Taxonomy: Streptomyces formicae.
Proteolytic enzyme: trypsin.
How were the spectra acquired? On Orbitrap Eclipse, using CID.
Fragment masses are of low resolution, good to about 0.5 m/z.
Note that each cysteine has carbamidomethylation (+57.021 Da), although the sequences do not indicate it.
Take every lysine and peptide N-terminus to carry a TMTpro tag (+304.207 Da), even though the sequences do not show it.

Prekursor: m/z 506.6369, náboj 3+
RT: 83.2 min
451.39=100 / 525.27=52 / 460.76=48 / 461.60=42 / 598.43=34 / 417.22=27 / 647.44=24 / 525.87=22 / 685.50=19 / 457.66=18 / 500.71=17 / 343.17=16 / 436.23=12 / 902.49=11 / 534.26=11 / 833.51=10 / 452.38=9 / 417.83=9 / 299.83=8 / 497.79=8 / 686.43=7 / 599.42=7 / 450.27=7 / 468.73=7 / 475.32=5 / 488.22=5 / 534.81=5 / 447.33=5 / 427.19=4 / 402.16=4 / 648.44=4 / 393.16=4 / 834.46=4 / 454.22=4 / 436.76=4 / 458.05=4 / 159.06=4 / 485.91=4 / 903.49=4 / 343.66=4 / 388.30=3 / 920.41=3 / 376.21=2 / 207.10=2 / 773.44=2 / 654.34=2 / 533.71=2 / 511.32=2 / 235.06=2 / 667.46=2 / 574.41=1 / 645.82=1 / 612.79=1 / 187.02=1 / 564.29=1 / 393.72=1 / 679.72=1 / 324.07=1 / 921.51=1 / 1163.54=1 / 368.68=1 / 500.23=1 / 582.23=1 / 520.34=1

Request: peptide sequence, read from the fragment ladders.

The precursor at m/z 506.6369, charge 3+, has a neutral mass of 1516.889 Da.

y series, read from the C-terminus, beginning at water plus a proton (19.018):
y1 451.39: +432.37 = K(+304.21)
y2 598.43: +147.04 = F
y3 685.50: +87.07 = S
Step from the final y ion to the whole peptide (MH+): 832.40 = a gap (residues unknown)

b series, reading in from the N-terminus, initial value a proton (1.007):
b1 376.21: +375.20 = A with the terminal +304.21
b? 647.44: +271.23 = maybe D + R; order not shown
b? 833.51: +186.07 = W
b? 920.41: +86.90 = S
Final b -> MH+ less water: 579.48 = maybe F + K(+304.21), or K(+304.21) + M(+15.99); order not shown

Sequence with mass gaps: A(271.23 Da)WSFK.

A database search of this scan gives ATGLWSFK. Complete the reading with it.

- TGL: calculated 271.153, observed 271.23
Its calculated mass is 1516.890 Da, and the precursor gives 1516.889.

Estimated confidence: very strong
Assignments:
159.06	imm W
299.83	y2(2+)
343.17	y3(2+)
376.21	b1
417.22	b5(2+)
436.23	y4(2+)
451.39	y1
452.38	y1 13C
460.76	b6(2+)
500.71	prec-18(3+)
525.27	b7-18(2+)
534.26	b3 or b7(2+)
598.43	y2
599.42	y2 13C
647.44	b4
648.44	b4 13C
685.50	y3
686.43	y3 13C
833.51	b5
834.46	b5 13C
902.49	b6-18
903.49	b6-18 13C
920.41	b6
921.51	b6 13C